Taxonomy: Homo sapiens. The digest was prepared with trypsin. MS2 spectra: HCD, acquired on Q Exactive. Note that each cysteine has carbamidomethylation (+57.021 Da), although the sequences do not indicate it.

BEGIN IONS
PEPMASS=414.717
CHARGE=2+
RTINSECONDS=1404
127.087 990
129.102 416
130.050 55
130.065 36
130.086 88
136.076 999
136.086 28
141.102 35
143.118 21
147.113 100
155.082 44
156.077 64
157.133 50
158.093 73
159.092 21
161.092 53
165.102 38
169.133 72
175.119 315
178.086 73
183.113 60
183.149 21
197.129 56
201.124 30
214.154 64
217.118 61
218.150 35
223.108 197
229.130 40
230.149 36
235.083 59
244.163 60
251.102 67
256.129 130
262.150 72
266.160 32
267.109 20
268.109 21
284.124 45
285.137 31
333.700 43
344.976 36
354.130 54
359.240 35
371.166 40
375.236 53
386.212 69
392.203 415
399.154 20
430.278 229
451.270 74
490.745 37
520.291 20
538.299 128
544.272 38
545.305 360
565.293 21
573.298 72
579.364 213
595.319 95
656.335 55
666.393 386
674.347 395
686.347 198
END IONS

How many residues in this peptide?
Peptide length = 8 residues.

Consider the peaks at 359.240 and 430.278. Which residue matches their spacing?
Gap: 71.038 | Match: alanine (A) | Residue mass: 71.037

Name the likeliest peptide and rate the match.
GPEDALAR (prob. 98%)

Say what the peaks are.
127.09 = a2, 674.35 = y6, 545.31 = y5, 175.12 = y1, 430.28 = y4, 256.13 = a3, 158.09 = y1-NH3, 656.34 = y6-H2O, 284.12 = b3, 155.08 = b2, 229.13 = y2-NH3, 359.24 = y3, 399.15 = b4